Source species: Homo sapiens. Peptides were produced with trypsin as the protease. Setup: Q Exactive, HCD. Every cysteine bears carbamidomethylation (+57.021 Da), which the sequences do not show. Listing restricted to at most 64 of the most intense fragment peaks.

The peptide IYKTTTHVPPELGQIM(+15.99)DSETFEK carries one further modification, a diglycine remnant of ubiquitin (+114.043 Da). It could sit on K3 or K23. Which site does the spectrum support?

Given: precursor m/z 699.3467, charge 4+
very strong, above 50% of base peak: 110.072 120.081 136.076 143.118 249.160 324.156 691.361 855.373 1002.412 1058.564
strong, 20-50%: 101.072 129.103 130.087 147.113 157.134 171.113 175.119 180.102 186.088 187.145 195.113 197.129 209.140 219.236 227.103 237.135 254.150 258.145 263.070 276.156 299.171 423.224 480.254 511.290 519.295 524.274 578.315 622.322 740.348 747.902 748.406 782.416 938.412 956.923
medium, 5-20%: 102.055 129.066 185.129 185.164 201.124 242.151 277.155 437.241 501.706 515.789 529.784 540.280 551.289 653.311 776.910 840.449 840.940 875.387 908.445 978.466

Modification site K3, peptide IYK(+114.04)TTTHVPPELGQIM(+15.99)DSETFEK. Judged by y7 at 855.373, y8 at 1002.412 and b8 at 1058.564, the fit is to K3 and not to K23.

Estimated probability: 0.99
Ions assigned: 101.072 is Imm-Q, 102.055 is Imm-E, 110.072 is Imm-H, 120.081 is Imm-F, 129.103 is y1-H2O, 130.087 is y1-NH3, 136.076 is Imm-Y, 143.118 is LG-CO internal, 147.113 is y1, 171.113 is LG internal, 186.088 is GQ internal, 195.113 is PP internal, 197.129 is VP internal, 209.140 is HV-CO internal, 227.103 is PE internal, 237.135 is HV internal, 242.151 is QI internal, 249.160 is a2, 258.145 is y2-H2O, 263.070 is M(+15.99)D internal, 276.156 is y2, 277.155 is b2, 299.171 is LGQ internal, 324.156 is PPE internal, 423.224 is y3, 437.241 is PPEL internal, 480.254 is b7^2, 501.706 is y8^2, 519.295 is b3, 524.274 is y4, 529.784 is b8^2, 578.315 is b9^2, 622.322 is PPELGQ internal, 653.311 is y5, 691.361 is b11^2, 740.348 is y6, 747.902 is b12^2, 748.406 is b12^2 isotope, 840.449 is b14^2, 855.373 is y7, 938.412 is y8-CH4SO, 978.466 is y17-NH3^2, 1002.412 is y8, 1058.564 is b8